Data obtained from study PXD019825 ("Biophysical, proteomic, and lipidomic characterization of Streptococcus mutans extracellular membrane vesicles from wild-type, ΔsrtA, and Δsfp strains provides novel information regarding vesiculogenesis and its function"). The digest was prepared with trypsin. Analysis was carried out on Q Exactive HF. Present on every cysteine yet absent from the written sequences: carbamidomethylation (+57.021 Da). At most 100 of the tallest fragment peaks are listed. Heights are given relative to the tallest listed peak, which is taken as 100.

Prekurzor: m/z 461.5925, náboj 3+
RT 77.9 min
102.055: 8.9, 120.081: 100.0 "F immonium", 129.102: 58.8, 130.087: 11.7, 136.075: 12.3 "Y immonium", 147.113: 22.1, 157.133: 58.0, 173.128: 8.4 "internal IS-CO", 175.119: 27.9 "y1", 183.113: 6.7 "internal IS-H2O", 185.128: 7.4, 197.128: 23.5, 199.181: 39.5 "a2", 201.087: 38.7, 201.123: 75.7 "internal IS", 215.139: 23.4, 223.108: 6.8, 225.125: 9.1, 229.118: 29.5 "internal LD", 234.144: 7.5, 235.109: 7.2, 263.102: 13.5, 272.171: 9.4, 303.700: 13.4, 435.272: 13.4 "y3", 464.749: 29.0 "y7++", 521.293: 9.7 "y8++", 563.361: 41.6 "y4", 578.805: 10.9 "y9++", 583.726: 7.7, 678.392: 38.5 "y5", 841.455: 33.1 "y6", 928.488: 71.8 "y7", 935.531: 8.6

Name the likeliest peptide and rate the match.
LLDISYDKFIR
Est. probability: 99%

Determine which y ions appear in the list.
y1, y3, y4, y5, y6, y7, y8 and y9.

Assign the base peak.
m/z 120.081: F immonium, the immonium ion of phenylalanine.

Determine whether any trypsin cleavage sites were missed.
Count: 1. Location: after K8.